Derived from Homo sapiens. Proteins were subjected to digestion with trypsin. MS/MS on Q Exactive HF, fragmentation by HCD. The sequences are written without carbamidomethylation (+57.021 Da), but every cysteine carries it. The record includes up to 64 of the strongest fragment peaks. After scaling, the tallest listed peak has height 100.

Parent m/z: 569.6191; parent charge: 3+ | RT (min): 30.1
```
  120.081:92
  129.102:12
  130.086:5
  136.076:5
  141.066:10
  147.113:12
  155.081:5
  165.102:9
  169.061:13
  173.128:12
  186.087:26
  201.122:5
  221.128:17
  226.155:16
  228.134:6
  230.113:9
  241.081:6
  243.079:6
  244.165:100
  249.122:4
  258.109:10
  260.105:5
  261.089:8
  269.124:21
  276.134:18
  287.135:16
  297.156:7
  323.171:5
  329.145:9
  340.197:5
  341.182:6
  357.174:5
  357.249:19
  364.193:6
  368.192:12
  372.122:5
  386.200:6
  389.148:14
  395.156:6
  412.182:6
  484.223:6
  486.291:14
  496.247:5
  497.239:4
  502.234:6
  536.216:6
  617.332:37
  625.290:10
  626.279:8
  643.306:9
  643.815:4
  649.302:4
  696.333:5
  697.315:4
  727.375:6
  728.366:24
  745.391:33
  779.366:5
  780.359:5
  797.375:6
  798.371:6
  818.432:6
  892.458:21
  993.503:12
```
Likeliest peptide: ANTVQEATFQMELPK
Reliability: 0.99
Not ruled out: none in contention
Modified residues: none
Monoisotopic mass: 1705.8345 Da
Precursor error: +0.6 ppm
Share of listed intensity explained: 87%
Bond coverage: 12 of 14
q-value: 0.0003
Protein: Inter-alpha-trypsin inhibitor heavy chain H4 (ITIH4, Q14624)
Precursor neutral mass: 1705.835 Da
Fragment annotation: 147.113 y1 | 244.165 y2 | 357.249 y3 | 486.291 y4 | 617.332 y5 | 745.391 y6 | 892.458 y7 | 993.503 y8 | 186.087 b2 | 287.135 b3 | 386.200 b4 | 643.306 b6 | 129.102 y1-H2O | 130.086 y1-NH3 | 226.155 y2-H2O | 727.375 y6-H2O | 728.366 y6-NH3 | 364.193 y6-H2O^2 | 169.061 b2-NH3 | 269.124 b3-H2O | 368.192 b4-H2O | 496.247 b5-H2O | 497.239 b5-NH3 | 625.290 b6-H2O | 626.279 b6-NH3 | 696.333 b7-H2O | 697.315 b7-NH3 | 797.375 b8-H2O | 173.128 int TV-CO | 201.122 int TV | 221.128 int TF-CO | 228.134 int VQ | 230.113 int QE-CO | 243.079 int ME-H2O | 249.122 int TF | 258.109 int QE | 260.105 int QM | 261.089 int ME | 276.134 int FQ | 329.145 int QEA | 357.174 int VQE | 389.148 int QME | 502.234 int QMEL | 536.216 int FQME | 120.081 imm. F | 798.371 b8-H2O isotope